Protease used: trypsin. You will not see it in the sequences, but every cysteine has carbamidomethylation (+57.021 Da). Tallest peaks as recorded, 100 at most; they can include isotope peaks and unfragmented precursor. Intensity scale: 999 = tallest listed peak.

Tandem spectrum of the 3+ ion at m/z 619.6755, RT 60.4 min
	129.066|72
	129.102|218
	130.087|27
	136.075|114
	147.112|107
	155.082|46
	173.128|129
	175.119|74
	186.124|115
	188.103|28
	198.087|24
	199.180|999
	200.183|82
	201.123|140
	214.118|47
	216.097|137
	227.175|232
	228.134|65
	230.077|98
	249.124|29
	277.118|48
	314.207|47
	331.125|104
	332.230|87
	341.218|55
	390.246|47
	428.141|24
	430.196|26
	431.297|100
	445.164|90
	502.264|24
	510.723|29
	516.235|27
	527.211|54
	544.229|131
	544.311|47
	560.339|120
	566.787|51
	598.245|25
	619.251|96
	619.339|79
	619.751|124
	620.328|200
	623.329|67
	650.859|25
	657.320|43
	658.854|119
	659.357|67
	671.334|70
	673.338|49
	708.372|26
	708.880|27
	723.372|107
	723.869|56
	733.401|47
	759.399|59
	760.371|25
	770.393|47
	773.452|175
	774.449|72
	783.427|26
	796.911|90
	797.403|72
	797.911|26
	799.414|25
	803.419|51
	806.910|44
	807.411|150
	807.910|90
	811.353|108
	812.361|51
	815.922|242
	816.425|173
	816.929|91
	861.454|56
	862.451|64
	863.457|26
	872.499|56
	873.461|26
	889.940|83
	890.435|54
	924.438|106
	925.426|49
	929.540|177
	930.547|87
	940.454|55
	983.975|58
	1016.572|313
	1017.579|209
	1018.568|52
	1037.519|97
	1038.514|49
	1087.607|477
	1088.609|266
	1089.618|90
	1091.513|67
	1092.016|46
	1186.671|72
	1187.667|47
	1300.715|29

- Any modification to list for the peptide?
  No modifications to list.

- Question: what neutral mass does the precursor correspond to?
  The m/z less the proton mass (1.00728), all multiplied by 3, is 1856.005 Da.

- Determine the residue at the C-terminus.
  Lysine [K].

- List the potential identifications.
  LINTDNVASGVNVEVGKK
Estimated confidence: 99%

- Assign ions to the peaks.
  199.180 = a2; 1087.607 = y11; 1016.572 = y10; 1088.609 = y11 M+1; 815.922 = y16²⁺; 227.175 = b2; 129.102 = y1-H2O; 1017.579 = y10 M+1; 929.540 = y9; 773.452 = y7; 816.425 = y16²⁺ M+1; 807.411 = y16-NH3²⁺; 216.097 = internal NT; 560.339 = y5; 186.124 = internal GK; 147.112 = y1; 331.125 = internal NTD; 431.297 = y4; 230.077 = internal DN; 816.929 = y16²⁺ M+2; 445.164 = internal NTDN; 807.910 = y16-NH3²⁺ M+1; 1089.618 = y11 M+2; 332.230 = y3; 930.547 = y9 M+1; 200.183 = a2 M+1; 1186.671 = y12; 774.449 = y7 M+1; 671.334 = b6; 228.134 = internal IN; 341.218 = b3; 544.311 = y11²⁺; 770.393 = b7; 1187.667 = y12 M+1; 214.118 = internal NV; 806.910 = y16-H2O²⁺; 1300.715 = y13; 188.103 = internal NT-CO; 708.880 = y14²⁺ M+1; 130.087 = y1-NH3; 708.372 = y14²⁺; 650.859 = y13²⁺; 198.087 = internal NT-H2O

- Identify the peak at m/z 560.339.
  Identity of m/z 560.339: y5 - the last 5 residues (EVGKK), charge 1+.

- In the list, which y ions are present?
  y1, y3, y4, y5, y7, y9, y10, y11, y12, y13, y14 and y16.

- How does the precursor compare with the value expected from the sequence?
  The calculated m/z equals 619.6741; accordingly, the error equals +2.3 ppm.

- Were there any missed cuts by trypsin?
  1 missed, following K17.